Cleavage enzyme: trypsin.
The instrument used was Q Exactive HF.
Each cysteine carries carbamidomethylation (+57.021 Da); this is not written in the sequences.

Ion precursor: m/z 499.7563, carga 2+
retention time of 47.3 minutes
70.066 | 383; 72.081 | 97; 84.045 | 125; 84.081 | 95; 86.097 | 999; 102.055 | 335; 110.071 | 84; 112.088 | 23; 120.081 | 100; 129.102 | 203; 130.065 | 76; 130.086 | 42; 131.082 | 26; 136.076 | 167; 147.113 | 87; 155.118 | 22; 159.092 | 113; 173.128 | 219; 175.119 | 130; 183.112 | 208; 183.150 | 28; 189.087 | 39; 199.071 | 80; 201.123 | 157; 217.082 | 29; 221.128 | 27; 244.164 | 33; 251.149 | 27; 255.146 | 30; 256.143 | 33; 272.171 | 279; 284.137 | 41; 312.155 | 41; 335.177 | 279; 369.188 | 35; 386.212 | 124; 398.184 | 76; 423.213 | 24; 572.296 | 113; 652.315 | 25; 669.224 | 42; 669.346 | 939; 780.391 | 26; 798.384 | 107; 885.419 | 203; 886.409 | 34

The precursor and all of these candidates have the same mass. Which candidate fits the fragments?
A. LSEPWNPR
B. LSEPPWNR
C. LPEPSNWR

Candidate A. b and y ions that find a matching peak: 9 for A, 7 for B and 2 for C.

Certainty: 0.99
Peak identities:
70.07  P immonium
84.05  E-H2O immonium
86.10  L/I immonium
102.06  E immonium
112.09  R-NH3 immonium
159.09  W immonium
173.13  a2+
175.12  y1+
183.11  b2-H2O+
189.09  internal-SE-CO
199.07  internal-SE-H2O
201.12  b2+
217.08  internal-SE
255.15  y2-NH3+
256.14  internal-PW-CO
272.17  y2+
284.14  internal-PW
312.16  b3-H2O+
335.18  y5++
369.19  y3-NH3+
386.21  y3+
398.18  internal-PWN
572.30  y4+
652.32  y5-NH3+
669.35  y5+
798.38  y6+
885.42  y7+